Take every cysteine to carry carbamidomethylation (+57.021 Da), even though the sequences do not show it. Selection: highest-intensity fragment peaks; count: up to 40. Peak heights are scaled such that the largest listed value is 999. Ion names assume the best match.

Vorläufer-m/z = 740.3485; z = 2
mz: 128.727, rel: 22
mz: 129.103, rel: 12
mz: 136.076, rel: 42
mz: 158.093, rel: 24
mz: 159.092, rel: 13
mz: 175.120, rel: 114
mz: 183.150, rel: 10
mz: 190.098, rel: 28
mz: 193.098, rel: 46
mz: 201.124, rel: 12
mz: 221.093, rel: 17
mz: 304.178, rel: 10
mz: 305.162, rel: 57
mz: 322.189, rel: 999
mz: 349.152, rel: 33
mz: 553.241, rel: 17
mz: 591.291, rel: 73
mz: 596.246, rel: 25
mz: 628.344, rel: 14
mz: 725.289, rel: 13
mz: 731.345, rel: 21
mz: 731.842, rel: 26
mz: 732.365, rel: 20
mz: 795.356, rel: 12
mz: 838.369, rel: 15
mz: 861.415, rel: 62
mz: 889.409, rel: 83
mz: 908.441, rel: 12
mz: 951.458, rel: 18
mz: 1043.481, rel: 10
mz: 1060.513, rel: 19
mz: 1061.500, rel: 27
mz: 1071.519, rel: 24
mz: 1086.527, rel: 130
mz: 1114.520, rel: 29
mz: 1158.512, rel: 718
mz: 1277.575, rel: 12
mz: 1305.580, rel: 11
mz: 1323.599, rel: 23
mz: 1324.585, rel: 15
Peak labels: 322.189 y2, 1158.512 b10, 175.120 y1, 889.409 b7, 591.291 y5, 861.415 a7, 305.162 y2-NH3, 193.098 a2, 136.076 Imm-Y, 349.152 b3, 1114.520 y9-NH3, 731.842 precursor-NH3++, 158.093 y1-NH3, 731.345 precursor-H2O++, 951.458 y8-NH3, 221.093 b2, 838.369 y7-NH3, 725.289 y6-NH3, 1305.580 b11, 304.178 y2-H2O, 1043.481 b9
Candidate: GYQYLLEPGDFR, carrying a sodium ion in place of a proton (+21.982 Da) at an undetermined site
How sure: 90%
Source protein: Beta-crystallin B1 (CRYBB1, P53674)

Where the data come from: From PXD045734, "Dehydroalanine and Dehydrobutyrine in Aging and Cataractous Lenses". The material is from Homo sapiens. The sample: material: lens fiber cells; extract: urea-insoluble fraction. For digestion, trypsin was used. Fragmentation was carried out by HCD, with Q Exactive as the instrument.